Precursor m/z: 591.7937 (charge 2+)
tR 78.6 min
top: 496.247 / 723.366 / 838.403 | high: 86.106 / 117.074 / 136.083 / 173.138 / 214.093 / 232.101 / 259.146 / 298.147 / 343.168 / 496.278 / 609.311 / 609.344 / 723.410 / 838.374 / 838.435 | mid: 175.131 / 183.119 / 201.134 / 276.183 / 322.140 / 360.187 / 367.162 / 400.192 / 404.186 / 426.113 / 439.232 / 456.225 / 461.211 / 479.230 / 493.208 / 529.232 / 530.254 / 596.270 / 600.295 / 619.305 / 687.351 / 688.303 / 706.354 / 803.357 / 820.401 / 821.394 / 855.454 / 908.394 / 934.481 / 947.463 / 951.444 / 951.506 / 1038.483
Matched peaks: y3 +YTR at 439.232 | y4 +G at 496.247 | y5 +L at 609.344 | y6 +N at 723.366 | y7 +D at 838.403 | y8 +L at 951.506 | y4-NH3 at 479.230 | y6-NH3 at 706.354 | y7-H2O at 820.401 | y7-NH3 at 821.394 | y8-NH3 at 934.481 | int(GYT) at 322.140
Sequence: SGSLDNLGYTR
Conf.: 0.99
PTMs: none | Theoretical neutral mass: 1181.5677 Da | Matched intensity: 32% | Bond coverage: 6 of 10 | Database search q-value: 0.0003 | Residues whose order the peaks leave open: S1-S3, Y9-R11

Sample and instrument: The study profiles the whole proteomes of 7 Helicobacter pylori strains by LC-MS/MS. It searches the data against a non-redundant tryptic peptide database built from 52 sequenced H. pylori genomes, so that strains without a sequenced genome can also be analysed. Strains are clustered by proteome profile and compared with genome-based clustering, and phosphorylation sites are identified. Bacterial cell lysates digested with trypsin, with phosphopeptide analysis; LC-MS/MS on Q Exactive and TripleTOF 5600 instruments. The sample: organism: Helicobacter pylori. The protease used was trypsin.